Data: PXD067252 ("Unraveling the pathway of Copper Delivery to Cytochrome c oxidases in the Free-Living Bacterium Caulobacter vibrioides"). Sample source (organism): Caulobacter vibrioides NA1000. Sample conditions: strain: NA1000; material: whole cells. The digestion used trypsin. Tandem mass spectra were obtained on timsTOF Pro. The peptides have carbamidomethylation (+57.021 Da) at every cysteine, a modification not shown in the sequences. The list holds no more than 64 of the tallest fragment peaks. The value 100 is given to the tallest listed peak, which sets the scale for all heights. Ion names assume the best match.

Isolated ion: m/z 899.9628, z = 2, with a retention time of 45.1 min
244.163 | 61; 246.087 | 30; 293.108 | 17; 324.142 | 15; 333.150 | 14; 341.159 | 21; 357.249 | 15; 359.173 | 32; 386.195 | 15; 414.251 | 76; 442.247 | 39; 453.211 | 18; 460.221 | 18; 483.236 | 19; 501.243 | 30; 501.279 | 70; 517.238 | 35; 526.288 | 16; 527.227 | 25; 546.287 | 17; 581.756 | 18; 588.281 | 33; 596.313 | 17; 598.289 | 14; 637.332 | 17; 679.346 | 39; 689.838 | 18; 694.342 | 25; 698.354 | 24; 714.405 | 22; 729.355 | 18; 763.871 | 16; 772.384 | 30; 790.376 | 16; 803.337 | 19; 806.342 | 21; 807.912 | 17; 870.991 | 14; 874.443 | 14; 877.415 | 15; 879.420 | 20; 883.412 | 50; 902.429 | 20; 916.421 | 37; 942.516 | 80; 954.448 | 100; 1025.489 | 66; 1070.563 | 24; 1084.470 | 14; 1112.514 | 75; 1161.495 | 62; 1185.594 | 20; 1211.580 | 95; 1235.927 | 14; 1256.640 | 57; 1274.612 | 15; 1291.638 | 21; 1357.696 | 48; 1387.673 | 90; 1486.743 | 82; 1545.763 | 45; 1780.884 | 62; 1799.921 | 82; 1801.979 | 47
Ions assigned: y2 +PK at 244.16, y3 +L at 357.25, y6 +EDL at 714.41, y8 +DI at 942.52, y9 +Q at 1070.56, y10 +D at 1185.59, y11 +A at 1256.64, y12 +T at 1357.70, y12 2+ at 679.35, y13 2+ +W at 772.38, y14 2+ +A at 807.91, b4 at 442.25, b7 +TAD at 729.36, y13-NH3 2+ at 763.87, b6-H2O at 596.31, b9-H2O at 954.45, a4 at 414.25, int(AWT-H2O) at 341.16, int(AWT) at 359.17
First choice: IAAWTADQDIEDLLPK (high, 95%)
Bond coverage: 10 of 15; Precursor neutral mass: 1797.911 Da; Order not shown by the fragments: I1-A2, D9-I10, E11-L13, P15-K16